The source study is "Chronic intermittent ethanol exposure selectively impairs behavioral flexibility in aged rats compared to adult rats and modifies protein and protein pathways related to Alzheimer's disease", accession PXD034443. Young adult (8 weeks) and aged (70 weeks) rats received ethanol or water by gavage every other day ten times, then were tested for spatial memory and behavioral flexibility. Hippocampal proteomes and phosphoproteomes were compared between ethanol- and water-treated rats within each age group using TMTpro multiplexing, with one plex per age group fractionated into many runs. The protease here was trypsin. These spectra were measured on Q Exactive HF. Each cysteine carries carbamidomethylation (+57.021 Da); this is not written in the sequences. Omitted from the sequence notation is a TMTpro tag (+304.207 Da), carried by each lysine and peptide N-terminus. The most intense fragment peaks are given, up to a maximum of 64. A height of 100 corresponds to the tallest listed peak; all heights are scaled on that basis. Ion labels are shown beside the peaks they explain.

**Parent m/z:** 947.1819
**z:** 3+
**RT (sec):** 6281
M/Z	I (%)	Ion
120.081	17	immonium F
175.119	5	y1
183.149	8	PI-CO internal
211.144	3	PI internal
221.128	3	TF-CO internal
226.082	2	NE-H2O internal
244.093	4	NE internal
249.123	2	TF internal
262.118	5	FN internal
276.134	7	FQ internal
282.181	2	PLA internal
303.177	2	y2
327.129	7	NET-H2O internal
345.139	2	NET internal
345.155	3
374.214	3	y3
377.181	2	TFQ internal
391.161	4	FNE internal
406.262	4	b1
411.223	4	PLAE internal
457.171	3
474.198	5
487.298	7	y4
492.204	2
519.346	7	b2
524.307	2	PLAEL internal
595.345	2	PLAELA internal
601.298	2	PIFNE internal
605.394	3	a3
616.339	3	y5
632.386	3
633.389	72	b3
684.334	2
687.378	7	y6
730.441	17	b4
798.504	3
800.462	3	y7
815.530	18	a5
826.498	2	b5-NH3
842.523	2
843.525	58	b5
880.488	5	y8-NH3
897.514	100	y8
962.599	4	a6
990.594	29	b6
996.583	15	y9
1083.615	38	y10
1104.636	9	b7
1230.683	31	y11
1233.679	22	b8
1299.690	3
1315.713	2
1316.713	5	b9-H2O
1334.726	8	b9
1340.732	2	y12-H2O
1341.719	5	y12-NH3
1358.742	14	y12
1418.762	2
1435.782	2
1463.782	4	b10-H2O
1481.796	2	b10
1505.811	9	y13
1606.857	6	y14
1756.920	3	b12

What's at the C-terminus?
R, that is, arginine.

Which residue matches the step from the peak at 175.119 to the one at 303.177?
gap=128.058; residue=glutamine (Q); residue mass=128.059

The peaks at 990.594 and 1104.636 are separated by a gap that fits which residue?
The difference is 114.042, which corresponds to asparagine (N), residue mass 114.043.

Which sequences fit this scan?
TLNPIFNETFQFSVPLAELAQR, 0.99

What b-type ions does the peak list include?
b1, b2, b3, b4, b5, b6, b7, b8, b9, b10 and b12.

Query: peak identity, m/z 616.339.
m/z 616.339 is identified as y5, representing the last 5 residues (ELAQR), charge 1+.